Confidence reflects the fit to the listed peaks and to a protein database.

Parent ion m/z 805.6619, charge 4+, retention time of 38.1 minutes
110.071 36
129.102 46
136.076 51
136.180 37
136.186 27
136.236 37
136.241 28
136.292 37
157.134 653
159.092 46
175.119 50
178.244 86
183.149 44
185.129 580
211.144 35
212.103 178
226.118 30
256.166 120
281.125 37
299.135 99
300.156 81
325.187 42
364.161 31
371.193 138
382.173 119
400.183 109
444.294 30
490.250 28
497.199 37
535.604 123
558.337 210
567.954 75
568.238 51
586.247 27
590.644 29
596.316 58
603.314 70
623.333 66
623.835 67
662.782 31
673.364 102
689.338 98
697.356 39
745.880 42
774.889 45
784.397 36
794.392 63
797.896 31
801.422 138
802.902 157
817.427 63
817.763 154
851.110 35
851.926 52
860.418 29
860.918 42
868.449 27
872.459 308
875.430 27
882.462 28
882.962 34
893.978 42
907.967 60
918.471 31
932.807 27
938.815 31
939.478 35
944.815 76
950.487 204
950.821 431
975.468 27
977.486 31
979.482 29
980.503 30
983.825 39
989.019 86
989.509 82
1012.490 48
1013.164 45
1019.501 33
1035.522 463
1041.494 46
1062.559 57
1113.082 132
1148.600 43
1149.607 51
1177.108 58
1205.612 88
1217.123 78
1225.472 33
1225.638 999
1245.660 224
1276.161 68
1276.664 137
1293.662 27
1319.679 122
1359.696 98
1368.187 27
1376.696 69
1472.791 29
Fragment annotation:
| m/z | ion |
|---|---|
| 175.119 | y1 +R |
| 444.294 | y4 +GVL |
| 558.337 | y5 +N |
| 673.364 | y6 +D |
| 801.422 | y7 +Q |
| 872.459 | y8 +A |
| 1035.522 | y9 +Y |
| 1148.600 | y10 +L |
| 1245.660 | y11 +P |
| 623.333 | y11(2+) |
| 1359.696 | y12 +N |
| 1472.791 | y13 +I |
| 882.462 | y16(2+) +PGH |
| 989.019 | y18(2+) +GR |
| 1062.559 | y19(2+) +F |
| 1113.082 | y20(2+) +T |
| 1177.108 | y21(2+) +Q |
| 1225.638 | y22(2+) +P |
| 817.427 | y22(3+) |
| 1276.161 | y23(2+) +T |
| 851.110 | y23(3+) |
| 1319.679 | y24(2+) +S |
| 1376.696 | y25(2+) +N |
| 950.487 | y26(3+) +P |
| 185.129 | b2 +AL |
| 256.166 | b3 +A |
| 371.193 | b4 +D |
| 784.397 | y7-NH3 |
| 980.503 | y18-NH3(2+) |
| 1217.123 | y22-NH3(2+) |
| 1368.187 | y25-NH3(2+) |
| 979.482 | b19-NH3(2+) |
| 157.134 | a2 |
| 183.149 | int(PL-CO) |
| 211.144 | int(PL) |
| 212.103 | int(PN) |
| 226.118 | int(PQ) |
| 281.125 | int(PNS-H2O) |
| 299.135 | int(PNS) |
| 300.156 | int(LAD) |
| 325.187 | int(INP) |
| 400.183 | int(PNST) |
| 110.071 | H immonium |
| 136.076 | Y immonium |
| 623.835 | y11(2+) M+1 |
| 817.763 | y22(3+) M+1 |
| 882.962 | y16(2+) M+1 |
| 950.821 | y26(3+) M+1 |
| 1149.607 | y10 M+1 |
| 1276.664 | y23(2+) M+1 |
Putative peptide: ALADPNSTPQTFGRPGHINPLYAQDNGVLR, probability 99%
Modifications: none; Calculated mass: 3218.6221 Da; Mass error: -1.1 ppm; Bonds covered: 23 of 29; Source protein: Riboflavin biosynthesis protein RibBA (ribBA, A0A2A6EET6); Protein positions: 113-142; Species: Prevotella intermedia

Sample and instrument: Sample origin: Prevotella intermedia ATCC 25611 = DSM 20706. Recorded for this sample: strain: ATCC 25611. The digest was prepared with trypsin. Run on Orbitrap Fusion Lumos, fragmented with HCD.